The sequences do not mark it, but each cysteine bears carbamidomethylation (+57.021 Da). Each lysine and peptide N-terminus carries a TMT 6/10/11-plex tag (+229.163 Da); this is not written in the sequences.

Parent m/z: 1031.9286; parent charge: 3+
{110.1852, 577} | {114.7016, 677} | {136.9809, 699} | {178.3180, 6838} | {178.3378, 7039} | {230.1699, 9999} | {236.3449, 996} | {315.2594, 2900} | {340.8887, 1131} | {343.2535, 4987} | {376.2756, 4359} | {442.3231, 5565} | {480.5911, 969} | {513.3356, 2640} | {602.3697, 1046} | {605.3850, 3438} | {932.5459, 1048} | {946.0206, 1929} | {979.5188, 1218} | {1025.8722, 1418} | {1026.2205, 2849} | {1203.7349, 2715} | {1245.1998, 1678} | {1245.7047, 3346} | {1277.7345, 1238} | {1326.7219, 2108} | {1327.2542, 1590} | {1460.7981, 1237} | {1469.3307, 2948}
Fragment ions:
376.28: y1 +K
513.34: y2 +H
1203.73: y5 +KFW
602.37: y5++
1245.20: y14++
1326.72: y15++ +Y
343.25: b1 +I
442.32: b2 +V
605.39: b3 +Y
946.02: b12++
315.26: a1
230.17: cleaved tag
1245.70: y14++ M+1
Best hit: IVYPTEKVNCLDKFWHK (90%)
Modified residues: only the fixed ones; Monoisotopic mass: 3092.7657 Da; Error: -0.5 ppm; Explained intensity: 59%; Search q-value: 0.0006; Protein: LIM and SH3 domain protein 1 (LASP1, Q14847); Location: 11-27

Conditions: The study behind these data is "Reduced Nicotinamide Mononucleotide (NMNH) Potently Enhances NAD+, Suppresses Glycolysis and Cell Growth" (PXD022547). The sample under study is from Homo sapiens. Enzyme: trypsin. Fragment spectra were generated by HCD and measured on Orbitrap Fusion Lumos.